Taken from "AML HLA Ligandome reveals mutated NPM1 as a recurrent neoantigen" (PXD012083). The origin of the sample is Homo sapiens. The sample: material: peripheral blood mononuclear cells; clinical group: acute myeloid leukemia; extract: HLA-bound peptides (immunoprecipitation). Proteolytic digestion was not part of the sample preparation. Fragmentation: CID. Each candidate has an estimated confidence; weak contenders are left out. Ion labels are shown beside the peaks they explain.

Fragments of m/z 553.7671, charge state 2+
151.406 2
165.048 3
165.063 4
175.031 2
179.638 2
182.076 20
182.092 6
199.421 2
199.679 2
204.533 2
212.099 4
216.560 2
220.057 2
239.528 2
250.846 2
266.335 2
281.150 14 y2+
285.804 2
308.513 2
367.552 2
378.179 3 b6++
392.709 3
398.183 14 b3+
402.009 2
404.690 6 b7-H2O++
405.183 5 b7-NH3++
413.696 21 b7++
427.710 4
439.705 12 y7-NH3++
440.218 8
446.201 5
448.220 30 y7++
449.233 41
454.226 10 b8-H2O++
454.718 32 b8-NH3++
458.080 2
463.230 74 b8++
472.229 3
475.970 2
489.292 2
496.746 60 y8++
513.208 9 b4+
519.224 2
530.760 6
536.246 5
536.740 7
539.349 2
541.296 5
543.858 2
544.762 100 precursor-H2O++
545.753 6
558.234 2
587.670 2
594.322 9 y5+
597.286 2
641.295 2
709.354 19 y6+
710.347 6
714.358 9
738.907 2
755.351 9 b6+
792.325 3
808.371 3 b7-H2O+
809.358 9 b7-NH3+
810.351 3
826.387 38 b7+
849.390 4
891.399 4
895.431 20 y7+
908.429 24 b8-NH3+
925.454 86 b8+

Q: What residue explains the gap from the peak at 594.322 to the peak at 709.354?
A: That is a gap of 115.032, so it matches aspartate (D) (residue mass 115.027).

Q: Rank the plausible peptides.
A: {"NPWDNKAVY": "95%"}

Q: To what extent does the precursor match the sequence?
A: The error is +0.4 ppm relative to the theoretical m/z of 553.7669.